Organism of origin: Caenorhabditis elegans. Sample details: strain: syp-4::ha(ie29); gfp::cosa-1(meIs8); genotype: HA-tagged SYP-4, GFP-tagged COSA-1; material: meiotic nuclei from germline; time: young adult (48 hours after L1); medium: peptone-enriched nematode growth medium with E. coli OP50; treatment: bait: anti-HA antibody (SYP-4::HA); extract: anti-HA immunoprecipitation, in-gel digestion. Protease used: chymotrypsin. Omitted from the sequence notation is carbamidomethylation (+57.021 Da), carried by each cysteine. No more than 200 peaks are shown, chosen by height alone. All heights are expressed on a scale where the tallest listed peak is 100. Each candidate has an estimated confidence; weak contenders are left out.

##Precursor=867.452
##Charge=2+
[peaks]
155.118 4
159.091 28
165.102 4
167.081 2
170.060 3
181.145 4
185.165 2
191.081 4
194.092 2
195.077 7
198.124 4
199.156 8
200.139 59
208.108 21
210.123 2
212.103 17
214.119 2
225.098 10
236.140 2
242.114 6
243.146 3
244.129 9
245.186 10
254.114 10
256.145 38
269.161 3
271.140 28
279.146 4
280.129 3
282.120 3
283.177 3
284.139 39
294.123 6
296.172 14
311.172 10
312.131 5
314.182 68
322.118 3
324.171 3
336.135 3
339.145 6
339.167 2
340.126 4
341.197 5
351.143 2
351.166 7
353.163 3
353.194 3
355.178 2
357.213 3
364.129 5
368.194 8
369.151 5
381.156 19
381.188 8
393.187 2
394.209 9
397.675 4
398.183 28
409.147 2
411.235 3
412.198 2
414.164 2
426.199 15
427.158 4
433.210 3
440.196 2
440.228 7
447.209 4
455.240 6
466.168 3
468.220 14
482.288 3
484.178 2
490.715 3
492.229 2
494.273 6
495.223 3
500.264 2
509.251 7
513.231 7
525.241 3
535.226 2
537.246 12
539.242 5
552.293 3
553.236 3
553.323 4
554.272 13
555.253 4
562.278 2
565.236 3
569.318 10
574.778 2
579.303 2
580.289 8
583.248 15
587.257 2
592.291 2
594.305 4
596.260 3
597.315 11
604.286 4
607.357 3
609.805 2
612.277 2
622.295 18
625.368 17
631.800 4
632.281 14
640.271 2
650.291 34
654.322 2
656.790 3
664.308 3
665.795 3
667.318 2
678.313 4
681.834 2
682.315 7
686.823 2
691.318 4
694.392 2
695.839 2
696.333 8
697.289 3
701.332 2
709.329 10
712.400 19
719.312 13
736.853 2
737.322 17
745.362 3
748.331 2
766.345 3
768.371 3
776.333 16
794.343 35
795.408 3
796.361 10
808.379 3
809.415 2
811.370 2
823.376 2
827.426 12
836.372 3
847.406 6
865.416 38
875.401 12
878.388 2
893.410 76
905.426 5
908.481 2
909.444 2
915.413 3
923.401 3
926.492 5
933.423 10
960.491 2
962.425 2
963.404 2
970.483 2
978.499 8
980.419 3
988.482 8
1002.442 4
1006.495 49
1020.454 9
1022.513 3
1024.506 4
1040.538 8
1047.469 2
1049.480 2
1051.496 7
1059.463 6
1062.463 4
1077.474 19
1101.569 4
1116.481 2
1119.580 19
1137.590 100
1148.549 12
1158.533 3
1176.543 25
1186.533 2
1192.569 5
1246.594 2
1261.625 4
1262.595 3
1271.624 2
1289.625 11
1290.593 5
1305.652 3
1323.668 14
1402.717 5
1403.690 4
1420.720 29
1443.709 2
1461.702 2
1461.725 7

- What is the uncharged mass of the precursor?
  It comes to 1732.889 Da, via (m/z − 1.00728) × 2.

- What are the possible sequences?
  - AKNPWPNVDSHSGVLL [99%]

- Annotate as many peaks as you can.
  1137.590: y11, 314.182: b3, 200.139: b2, 650.291: internal PNVDSH, 1420.720: y13, 398.183: internal NPW, 159.091: immonium W, 712.400: y7, 1119.580: y11-H2O, 625.368: y6, 426.199: internal PNVD, 1323.668: y12, 296.172: b3-H2O, 827.426: y8, 597.315: b5, 569.318: a5, 709.329: internal PWPNVD, 245.186: y2, 311.172: internal PNV, 244.129: internal SGV, 394.209: b4-NH3, 1040.538: y10, 580.289: b5-NH3, 381.188: internal HSGV, 513.231: internal PNVDS, 1402.717: y13-H2O, 926.492: y9, 312.131: internal SHS, 369.151: internal SHSG, 1403.690: y13-NH3, 340.126: internal DSH, 594.305: internal PWPNV, 427.158: internal DSHS, 1305.652: y12-H2O, 411.235: b4, 745.362: b14 2+, 282.120: internal HSG, 1022.513: b9, 357.213: internal SGVL, 607.357: y6-H2O, 1246.594: b11, 809.415: y8-H2O, 667.318: b12 2+, 579.303: b5-H2O, 694.392: y7-H2O, 686.823: b13-H2O 2+, 736.853: b14-NH3 2+, 908.481: y9-H2O